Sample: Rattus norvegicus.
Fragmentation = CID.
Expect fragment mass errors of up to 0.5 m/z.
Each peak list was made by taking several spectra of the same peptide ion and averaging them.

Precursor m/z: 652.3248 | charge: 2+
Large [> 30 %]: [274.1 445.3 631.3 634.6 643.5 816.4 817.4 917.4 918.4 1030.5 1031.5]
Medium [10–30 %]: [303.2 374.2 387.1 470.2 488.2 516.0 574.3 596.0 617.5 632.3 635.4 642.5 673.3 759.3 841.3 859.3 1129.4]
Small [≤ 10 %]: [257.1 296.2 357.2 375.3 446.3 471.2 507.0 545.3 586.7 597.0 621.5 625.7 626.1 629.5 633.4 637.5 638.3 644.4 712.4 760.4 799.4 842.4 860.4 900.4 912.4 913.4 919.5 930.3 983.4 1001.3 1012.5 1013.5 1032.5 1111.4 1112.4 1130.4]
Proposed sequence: LC[+57.0215]LTGQGEAAQR
Probability correct: 99%
Bond coverage: 11 of 11; Order taken from the database: none
Assignments: b_2-NH3 at 257.1 | b_2 at 274.1 | y_2 at 303.2 | y_3-NH3 at 357.2 | y_3 at 374.2 | y_3 isotope at 375.3 | b_3 at 387.1 | y_4 at 445.3 | y_4 isotope at 446.3 | b_4-H2O at 470.2 | b_4 at 488.2 | y_10++ at 516.0 | b_5 at 545.3 | y_5 at 574.3 | y_11++ at 596.0 | y_6 at 631.3 | y_6 isotope at 632.3 | prec-H2O++ at 643.5 | b_6 at 673.3 | b_7-H2O at 712.4 | y_7 at 759.3 | y_7 isotope at 760.4 | y_8-NH3 at 799.4 | y_8 at 816.4 | y_8 isotope at 817.4 | b_8-H2O at 841.3 | b_8 at 859.3 | b_8 isotope at 860.4 | y_9-NH3 at 900.4 | b_9-H2O at 912.4 | y_9 at 917.4 | y_9 isotope at 918.4 | b_9 at 930.3 | b_10-H2O at 983.4 | y_10-H2O at 1012.5 | y_10-NH3 at 1013.5 | y_10 at 1030.5 | y_10 isotope at 1031.5 | b_11 at 1129.4 | b_11 isotope at 1130.4